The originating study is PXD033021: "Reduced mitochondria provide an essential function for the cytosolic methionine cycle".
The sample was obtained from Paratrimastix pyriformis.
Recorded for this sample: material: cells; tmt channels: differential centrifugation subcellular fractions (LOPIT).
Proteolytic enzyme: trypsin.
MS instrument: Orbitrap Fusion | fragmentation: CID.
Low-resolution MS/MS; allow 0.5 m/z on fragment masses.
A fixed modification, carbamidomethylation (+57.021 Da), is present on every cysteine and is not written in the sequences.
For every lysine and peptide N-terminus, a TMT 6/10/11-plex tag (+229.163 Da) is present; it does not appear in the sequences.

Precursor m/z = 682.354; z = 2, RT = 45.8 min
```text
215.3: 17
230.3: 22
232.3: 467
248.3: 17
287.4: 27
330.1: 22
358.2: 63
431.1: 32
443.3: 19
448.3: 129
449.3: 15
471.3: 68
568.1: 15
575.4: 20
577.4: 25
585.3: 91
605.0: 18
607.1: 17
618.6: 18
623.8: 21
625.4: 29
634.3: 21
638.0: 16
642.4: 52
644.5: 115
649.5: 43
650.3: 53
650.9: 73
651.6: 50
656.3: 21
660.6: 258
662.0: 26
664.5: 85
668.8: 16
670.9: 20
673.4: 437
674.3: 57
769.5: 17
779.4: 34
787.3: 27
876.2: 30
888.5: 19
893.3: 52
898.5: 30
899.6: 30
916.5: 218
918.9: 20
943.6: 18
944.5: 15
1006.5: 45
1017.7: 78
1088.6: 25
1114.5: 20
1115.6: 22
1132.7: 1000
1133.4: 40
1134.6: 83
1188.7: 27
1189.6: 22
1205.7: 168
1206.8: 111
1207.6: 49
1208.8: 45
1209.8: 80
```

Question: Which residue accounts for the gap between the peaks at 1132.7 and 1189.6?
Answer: The step is 56.9; glycine (G) has residue mass 57.0 and matches it.

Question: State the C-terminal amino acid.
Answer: Arginine, symbol R.

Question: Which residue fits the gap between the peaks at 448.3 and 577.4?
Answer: Here the gap is 129.1, a match for glutamate (E) with its residue mass of 129.0.

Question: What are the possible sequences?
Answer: GALNTTETDGR
ID confidence: 0.99
Lower-ranked matches: nothing close

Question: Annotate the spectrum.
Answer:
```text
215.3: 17 [n/a]
230.3: 22 [n/a]
232.3: 467 [y2]
248.3: 17 [n/a]
287.4: 27 [n/a]
330.1: 22 [n/a]
358.2: 63 [b2]
431.1: 32 [y4-NH3]
443.3: 19 [a3]
448.3: 129 [y4]
449.3: 15 [y4 isotope]
471.3: 68 [b3]
568.1: 15 [n/a]
575.4: 20 [n/a]
577.4: 25 [y5]
585.3: 91 [b4]
605.0: 18 [n/a]
607.1: 17 [n/a]
618.6: 18 [n/a]
623.8: 21 [n/a]
625.4: 29 [n/a]
634.3: 21 [n/a]
638.0: 16 [n/a]
642.4: 52 [n/a]
644.5: 115 [n/a]
649.5: 43 [n/a]
650.3: 53 [n/a]
650.9: 73 [n/a]
651.6: 50 [n/a]
656.3: 21 [n/a]
660.6: 258 [n/a]
662.0: 26 [n/a]
664.5: 85 [n/a]
668.8: 16 [n/a]
670.9: 20 [n/a]
673.4: 437 [precursor-H2O(2+)]
674.3: 57 [n/a]
769.5: 17 [b6-H2O]
779.4: 34 [y7]
787.3: 27 [b6]
876.2: 30 [n/a]
888.5: 19 [n/a]
893.3: 52 [y8]
898.5: 30 [b7-H2O]
899.6: 30 [n/a]
916.5: 218 [b7]
918.9: 20 [n/a]
943.6: 18 [n/a]
944.5: 15 [n/a]
1006.5: 45 [y9]
1017.7: 78 [b8]
1088.6: 25 [n/a]
1114.5: 20 [n/a]
1115.6: 22 [b9-NH3]
1132.7: 1000 [b9]
1133.4: 40 [n/a]
1134.6: 83 [n/a]
1188.7: 27 [n/a]
1189.6: 22 [b10]
1205.7: 168 [n/a]
1206.8: 111 [n/a]
1207.6: 49 [n/a]
1208.8: 45 [n/a]
1209.8: 80 [n/a]
```

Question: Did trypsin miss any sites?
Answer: None present.